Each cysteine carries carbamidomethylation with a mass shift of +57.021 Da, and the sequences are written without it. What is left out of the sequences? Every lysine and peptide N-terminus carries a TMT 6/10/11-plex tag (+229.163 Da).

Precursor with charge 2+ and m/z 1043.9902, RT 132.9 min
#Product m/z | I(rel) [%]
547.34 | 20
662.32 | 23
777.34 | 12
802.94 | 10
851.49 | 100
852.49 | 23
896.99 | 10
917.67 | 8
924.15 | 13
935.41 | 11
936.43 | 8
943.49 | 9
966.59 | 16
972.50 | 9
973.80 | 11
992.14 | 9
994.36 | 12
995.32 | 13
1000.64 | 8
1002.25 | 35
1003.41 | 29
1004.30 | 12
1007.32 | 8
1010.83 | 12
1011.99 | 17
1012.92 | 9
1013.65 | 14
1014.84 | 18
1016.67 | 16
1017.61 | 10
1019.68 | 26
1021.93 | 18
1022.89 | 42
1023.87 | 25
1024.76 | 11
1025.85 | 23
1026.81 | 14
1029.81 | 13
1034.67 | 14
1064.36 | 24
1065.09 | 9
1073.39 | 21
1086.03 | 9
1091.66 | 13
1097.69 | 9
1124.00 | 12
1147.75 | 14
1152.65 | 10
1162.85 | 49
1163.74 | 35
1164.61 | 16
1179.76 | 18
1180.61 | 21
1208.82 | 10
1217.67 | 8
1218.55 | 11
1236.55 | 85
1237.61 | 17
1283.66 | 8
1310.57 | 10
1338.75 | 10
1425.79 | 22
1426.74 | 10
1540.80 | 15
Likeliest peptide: SDDDSWVSN(+0.98)GTYLELR
P(correct): 0.85
Lower-ranked matches: other (0.15)
Calculated mass: 2085.9694 Da
Precursor neutral mass: 2085.966 Da
Order not fixed by the main ion series: S1-D3, V7-S8, G10-R16
Annotated peaks: 547.34 -> b3, 662.32 -> b4, 851.49 -> y7, 852.49 -> y7 M+1, 917.67 -> b6-H2O, 935.41 -> b6, 966.59 -> y8, 1152.65 -> y10, 1218.55 -> b9-H2O, 1236.55 -> b9, 1237.61 -> b9 M+1, 1338.75 -> y11, 1425.79 -> y12, 1426.74 -> y12 M+1, 1540.80 -> y13

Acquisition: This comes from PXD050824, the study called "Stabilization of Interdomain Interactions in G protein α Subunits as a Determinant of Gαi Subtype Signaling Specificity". The material is from Homo sapiens. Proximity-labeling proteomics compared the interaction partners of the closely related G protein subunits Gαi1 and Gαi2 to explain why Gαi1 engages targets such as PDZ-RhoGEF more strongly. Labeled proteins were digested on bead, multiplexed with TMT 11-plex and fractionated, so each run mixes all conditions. Digest: trypsin. How were the spectra acquired? On Orbitrap Fusion, using CID. Fragment m/z values are accurate only to about 0.5.